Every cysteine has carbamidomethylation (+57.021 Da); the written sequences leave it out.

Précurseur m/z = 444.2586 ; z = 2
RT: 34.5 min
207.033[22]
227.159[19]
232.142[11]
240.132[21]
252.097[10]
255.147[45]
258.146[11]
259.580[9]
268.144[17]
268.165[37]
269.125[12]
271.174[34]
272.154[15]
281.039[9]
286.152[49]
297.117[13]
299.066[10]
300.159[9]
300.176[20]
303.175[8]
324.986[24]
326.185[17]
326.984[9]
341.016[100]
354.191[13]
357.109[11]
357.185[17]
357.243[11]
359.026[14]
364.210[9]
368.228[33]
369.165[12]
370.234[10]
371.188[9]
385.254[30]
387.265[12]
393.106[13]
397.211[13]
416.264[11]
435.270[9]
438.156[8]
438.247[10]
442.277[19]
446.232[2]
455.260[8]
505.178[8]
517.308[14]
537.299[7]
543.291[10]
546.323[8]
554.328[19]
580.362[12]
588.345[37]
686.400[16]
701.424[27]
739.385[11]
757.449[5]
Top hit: WLATLQR, good, 95%
PTMs: none
Molecular formula: C41H66N12O10
Precursor mass error: +0.2 ppm
Matched intensity: 17%
Bonds covered: 5 of 6
Order not fixed by the main ion series: Q6-R7
Peak annotations:
m/z 286.152: y2-NH3+
m/z 300.176: b2+
m/z 303.175: y2+
m/z 416.264: y3+
m/z 517.308: y4+
m/z 588.345: y5+
m/z 701.424: y6+

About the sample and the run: Origin (species): Arabidopsis thaliana. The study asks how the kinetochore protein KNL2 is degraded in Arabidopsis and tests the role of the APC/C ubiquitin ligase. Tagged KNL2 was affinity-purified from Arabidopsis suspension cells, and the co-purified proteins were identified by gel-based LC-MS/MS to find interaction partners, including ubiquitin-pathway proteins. Sample conditions: extract: IgG bead affinity purification, in-gel tryptic digest. Proteins were cut into peptides with trypsin. Spectrometer: maXis.